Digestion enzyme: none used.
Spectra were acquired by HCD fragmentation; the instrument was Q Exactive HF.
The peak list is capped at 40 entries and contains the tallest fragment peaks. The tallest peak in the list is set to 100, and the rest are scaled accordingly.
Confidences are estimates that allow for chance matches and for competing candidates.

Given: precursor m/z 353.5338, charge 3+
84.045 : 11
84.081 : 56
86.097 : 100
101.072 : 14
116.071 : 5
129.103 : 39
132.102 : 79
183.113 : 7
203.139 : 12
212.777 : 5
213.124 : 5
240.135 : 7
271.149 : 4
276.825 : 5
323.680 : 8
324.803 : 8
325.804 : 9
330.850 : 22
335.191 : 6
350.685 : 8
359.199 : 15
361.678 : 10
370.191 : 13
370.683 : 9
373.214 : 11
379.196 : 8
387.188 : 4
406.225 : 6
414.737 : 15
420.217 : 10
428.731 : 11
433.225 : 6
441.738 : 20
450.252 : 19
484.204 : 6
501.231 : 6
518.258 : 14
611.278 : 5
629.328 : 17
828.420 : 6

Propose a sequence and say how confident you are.
KEENKQVAL
P(correct): 99%

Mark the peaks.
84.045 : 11 imm E-H2O
84.081 : 56 imm K-NH3
86.097 : 100 imm L/I
101.072 : 14 imm Q
116.071 : 5 ?
129.103 : 39 ?
132.102 : 79 y1
183.113 : 7 ?
203.139 : 12 y2
212.777 : 5 ?
213.124 : 5 ?
240.135 : 7 b2-H2O
271.149 : 4 ?
276.825 : 5 ?
323.680 : 8 ?
324.803 : 8 ?
325.804 : 9 ?
330.850 : 22 ?
335.191 : 6 ?
350.685 : 8 ?
359.199 : 15 ?
361.678 : 10 ?
370.191 : 13 b6-H2O++
370.683 : 9 b6-NH3++
373.214 : 11 ?
379.196 : 8 b6++
387.188 : 4 b3
406.225 : 6 ?
414.737 : 15 ?
420.217 : 10 b7-NH3++
428.731 : 11 b7++
433.225 : 6 ?
441.738 : 20 ?
450.252 : 19 ?
484.204 : 6 b4-NH3
501.231 : 6 b4
518.258 : 14 ?
611.278 : 5 ?
629.328 : 17 b5
828.420 : 6 ?

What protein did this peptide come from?
DNA topoisomerase I, mitochondrial (TOP1MT, Q969P6), residues 544 to 552.